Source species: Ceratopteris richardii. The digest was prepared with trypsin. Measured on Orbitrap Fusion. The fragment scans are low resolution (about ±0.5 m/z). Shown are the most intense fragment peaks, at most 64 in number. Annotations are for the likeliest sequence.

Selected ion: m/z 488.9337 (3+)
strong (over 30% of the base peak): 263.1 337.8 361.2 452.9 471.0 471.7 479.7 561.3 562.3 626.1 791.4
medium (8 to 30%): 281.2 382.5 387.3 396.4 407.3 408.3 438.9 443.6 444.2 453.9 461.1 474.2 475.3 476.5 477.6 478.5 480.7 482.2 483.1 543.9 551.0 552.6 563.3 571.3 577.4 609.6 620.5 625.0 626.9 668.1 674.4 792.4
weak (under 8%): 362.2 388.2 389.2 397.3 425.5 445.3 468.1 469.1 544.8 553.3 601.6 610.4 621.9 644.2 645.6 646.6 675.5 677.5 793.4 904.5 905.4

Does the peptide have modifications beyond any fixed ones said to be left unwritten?
No, nothing to report.

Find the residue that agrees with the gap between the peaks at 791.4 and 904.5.
The match is leucine or isoleucine (L/I): gap 113.1, residue mass 113.1.

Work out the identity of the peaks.
y2 361.2, y3 474.2, y4 561.3, y4^2+ 281.2, y5 674.4, y5^2+ 337.8, y10^2+ 626.1, b6 644.2, b7 791.4, b7^2+ 396.4, b8 904.5, b8^2+ 452.9, b7-18^2+ 387.3, b10-18^2+ 543.9, precursor-18^3+ 483.1, y2 M+1 362.2, y3 M+1 475.3, y5 M+1 675.5, b7 M+1 792.4

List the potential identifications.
{"TIKDEGFISLWR": "99%"}